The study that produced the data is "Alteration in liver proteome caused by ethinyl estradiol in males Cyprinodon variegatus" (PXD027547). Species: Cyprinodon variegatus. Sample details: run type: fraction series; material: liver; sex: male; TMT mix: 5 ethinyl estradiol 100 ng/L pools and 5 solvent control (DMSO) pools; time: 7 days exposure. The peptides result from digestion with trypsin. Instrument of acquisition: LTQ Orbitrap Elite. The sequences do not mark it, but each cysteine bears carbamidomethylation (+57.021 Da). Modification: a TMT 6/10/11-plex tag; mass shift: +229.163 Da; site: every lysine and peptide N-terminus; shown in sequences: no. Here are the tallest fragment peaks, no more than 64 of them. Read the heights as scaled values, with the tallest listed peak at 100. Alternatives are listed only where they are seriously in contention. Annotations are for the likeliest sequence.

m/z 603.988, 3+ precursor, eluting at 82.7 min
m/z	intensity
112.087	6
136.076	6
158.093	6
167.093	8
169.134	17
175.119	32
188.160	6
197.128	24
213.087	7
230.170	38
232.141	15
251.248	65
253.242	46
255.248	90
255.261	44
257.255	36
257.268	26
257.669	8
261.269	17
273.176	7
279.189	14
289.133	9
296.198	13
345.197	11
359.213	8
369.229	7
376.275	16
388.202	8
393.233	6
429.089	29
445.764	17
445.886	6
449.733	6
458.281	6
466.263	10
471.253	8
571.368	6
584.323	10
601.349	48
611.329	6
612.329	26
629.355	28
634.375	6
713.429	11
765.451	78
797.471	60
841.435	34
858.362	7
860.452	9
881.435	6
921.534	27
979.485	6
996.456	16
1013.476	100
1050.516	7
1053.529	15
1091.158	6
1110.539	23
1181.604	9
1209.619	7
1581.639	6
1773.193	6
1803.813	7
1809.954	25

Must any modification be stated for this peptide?
Nope.

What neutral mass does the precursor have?
Computed: 1808.942 Da. Method: (m/z − 1.00728) × 3.

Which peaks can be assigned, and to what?
175.119,y1 +R
601.349,y5
797.471,y7 +PV
1181.604,y11
257.669,b2^2+ +QR
629.355,b3 +D
841.435,b5 +PD
449.733,b6^2+ +G
1013.476,b7 +D
1110.539,b8 +P
1209.619,b9 +V
158.093,y1-17
289.133,y2-17
388.202,y3-17
584.323,y5-17
612.329,b3-17
881.435,b6-17
996.456,b7-17
1809.954,precursor
296.198,internal VPV
112.087,imm. R-17
230.170,intact tag

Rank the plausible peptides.
QRDPDGDPVPVVMR [0.99]

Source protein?
Rho GTPase-activating protein 1-like (A0A3Q2CZL5), residues 248 to 261.

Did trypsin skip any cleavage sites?
The peptide has 1, after R2.

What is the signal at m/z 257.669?
What appears at m/z 257.669 is b2^2+, namely the first 2 residues (QR), charge 2+.

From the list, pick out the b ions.
b2, b3, b5, b6, b7, b8 and b9.